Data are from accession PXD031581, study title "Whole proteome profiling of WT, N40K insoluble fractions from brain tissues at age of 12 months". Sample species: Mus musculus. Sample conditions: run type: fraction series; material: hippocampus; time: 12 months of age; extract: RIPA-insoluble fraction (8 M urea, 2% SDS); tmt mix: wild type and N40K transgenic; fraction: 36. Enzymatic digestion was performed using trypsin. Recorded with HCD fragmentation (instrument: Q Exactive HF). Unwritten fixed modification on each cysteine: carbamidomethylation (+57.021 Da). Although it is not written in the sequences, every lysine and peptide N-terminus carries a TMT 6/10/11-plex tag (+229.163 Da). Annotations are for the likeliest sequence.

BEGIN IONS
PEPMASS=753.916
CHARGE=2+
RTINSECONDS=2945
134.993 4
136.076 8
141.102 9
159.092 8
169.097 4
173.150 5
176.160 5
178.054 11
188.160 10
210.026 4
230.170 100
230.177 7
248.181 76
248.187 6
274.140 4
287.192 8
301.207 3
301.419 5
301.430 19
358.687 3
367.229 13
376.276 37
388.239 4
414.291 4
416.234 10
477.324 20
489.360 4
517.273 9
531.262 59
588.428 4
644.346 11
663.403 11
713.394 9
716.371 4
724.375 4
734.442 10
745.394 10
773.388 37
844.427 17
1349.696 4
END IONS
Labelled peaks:
  376.276 y1
  477.324 y2
  663.403 y3
  734.442 y4
  287.192 b1
  416.234 b2
  531.262 b3
  644.346 b4
  773.388 b5
  844.427 b6
  388.239 a2
  745.394 p-17^2
  159.092 Imm-W
  230.170 whole tag
ID: GEDLEAWTK
Chance of being right: 99%
Modified residues: only the fixed ones; Calculated monoisotopic mass: 1505.8132 Da; Explained intensity: 59%; Bonds covered: 8 of 8; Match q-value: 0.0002; Neutral mass: 1505.817 Da